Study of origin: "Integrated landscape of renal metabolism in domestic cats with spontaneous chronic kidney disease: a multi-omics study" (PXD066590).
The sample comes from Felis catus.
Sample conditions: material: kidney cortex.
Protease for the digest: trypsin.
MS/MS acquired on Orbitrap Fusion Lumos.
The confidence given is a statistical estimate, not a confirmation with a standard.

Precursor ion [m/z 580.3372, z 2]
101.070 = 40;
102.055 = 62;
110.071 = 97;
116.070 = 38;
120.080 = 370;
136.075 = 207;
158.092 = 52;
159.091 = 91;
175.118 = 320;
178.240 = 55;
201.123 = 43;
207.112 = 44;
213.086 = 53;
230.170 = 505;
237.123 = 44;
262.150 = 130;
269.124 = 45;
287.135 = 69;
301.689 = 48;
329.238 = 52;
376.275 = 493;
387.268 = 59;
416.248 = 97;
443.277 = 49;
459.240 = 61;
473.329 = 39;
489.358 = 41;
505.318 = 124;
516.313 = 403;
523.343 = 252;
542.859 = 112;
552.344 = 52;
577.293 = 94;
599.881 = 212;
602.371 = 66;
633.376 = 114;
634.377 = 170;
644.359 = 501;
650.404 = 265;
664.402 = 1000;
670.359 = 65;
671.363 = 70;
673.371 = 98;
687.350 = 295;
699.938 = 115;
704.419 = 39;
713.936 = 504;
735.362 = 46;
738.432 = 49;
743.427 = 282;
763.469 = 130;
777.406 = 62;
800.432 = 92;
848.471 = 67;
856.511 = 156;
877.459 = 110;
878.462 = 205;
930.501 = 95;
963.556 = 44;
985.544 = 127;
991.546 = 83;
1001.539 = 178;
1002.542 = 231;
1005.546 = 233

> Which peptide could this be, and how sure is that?
[TMT6plex]-WLDVIER [0.95]

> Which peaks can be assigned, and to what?
102.055 = imm(E) | 158.092 = y1-NH3+ | 159.091 = imm(W) | 175.118 = y1+ | 230.170 = tag ion | 287.135 = y2-NH3+ | 416.248 = b1+ | 516.313 = y4+ | 644.359 = b3+ | 743.427 = b4+ | 856.511 = b5+

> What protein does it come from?
Rab-GAP TBC domain-containing protein (TBC1D10A, A0ABI7YQQ4), residues 148 to 154.

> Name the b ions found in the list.
b1, b3, b4 and b5.